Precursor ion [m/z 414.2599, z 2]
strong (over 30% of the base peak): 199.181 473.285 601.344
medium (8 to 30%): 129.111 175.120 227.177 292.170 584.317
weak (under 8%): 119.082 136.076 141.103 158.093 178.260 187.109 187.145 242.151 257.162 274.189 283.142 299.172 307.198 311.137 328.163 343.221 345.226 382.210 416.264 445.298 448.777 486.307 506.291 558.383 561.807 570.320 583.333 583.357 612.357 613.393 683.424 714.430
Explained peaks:
y1 +R	175.120
y2 +V	274.189
y3 +A	345.226
y4 +A	416.264
y5 +G	473.285
y6 +Q	601.344
y7 +I	714.430
b2 +LI	227.177
y1-NH3	158.093
y2-NH3	257.162
y6-NH3	584.317
a2	199.181
int(IQ)	242.151
int(IQG)	299.172
int(QGAA)	328.163
Assignment: LIQGAAVR, 99%
Mods: none
Elemental formula: C36H66N12O10
Theoretical neutral mass: 826.5025 Da
Matched intensity: 72%
Backbone bonds with an ion: 7 of 7
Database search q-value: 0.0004
Protein's organism: Rhizobium etli
Precursor neutral mass: 826.505 Da

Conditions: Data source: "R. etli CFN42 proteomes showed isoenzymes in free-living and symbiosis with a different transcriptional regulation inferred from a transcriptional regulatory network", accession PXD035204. The specimen is from Rhizobium etli CFN 42. Enzyme: trypsin. Note that the data were acquired on LTQ with HCD fragmentation.